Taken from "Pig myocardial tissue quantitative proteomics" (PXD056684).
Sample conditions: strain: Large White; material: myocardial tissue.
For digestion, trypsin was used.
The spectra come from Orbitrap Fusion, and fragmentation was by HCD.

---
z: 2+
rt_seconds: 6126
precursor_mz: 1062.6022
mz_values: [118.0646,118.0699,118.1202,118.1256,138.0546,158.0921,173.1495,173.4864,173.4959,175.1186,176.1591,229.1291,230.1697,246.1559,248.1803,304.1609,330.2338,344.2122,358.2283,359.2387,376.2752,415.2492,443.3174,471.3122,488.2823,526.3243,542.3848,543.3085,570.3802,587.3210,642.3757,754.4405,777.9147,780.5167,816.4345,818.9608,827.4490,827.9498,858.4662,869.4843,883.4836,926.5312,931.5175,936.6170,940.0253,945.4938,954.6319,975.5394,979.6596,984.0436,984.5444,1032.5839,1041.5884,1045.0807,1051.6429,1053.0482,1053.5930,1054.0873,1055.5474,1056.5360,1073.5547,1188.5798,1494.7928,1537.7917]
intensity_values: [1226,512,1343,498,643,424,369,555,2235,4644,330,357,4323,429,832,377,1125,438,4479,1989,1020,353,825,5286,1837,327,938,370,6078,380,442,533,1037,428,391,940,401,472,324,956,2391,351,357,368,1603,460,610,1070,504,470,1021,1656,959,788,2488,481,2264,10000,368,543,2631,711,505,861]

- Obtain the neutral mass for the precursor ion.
  2123.190 Da, where the mass equals 2 times (m/z − 1.00728).

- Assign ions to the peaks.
  * 175.1186 = y1
* 246.1559 = y2
* 359.2387 = y3
* 488.2823 = y4
* 858.4662 = y7
* 945.4938 = y8
* 1073.5547 = y9
* 1188.5798 = y10
* 777.9147 = y13++
* 827.4490 = y14++
* 358.2283 = b1
* 471.3122 = b2
* 570.3802 = b3
* 780.5167 = b5
* 936.6170 = b6
* 1051.6429 = b7
* 754.4405 = b11++
* 818.9608 = b12++
* 883.4836 = b13++
* 940.0253 = b14++
* 975.5394 = b15++
* 158.0921 = y1-NH3
* 229.1291 = y2-NH3
* 1055.5474 = y9-H2O
* 1056.5360 = y9-NH3
* 1537.7917 = y13-NH3
* 931.5175 = b14-NH3++
* 330.2338 = a1
* 443.3174 = a2
* 542.3848 = a3
* 1053.5930 = parent-H2O++
* 1054.0873 = parent-NH3++
* 230.1697 = whole tag
* 827.9498 = y14++ 13C

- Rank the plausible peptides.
  (+229.16)-QLVPIRDQSLQEELAR, almost certain

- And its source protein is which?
  Actinin alpha 2 (ACTN2, A0A8D1QD64), residues 616 to 631.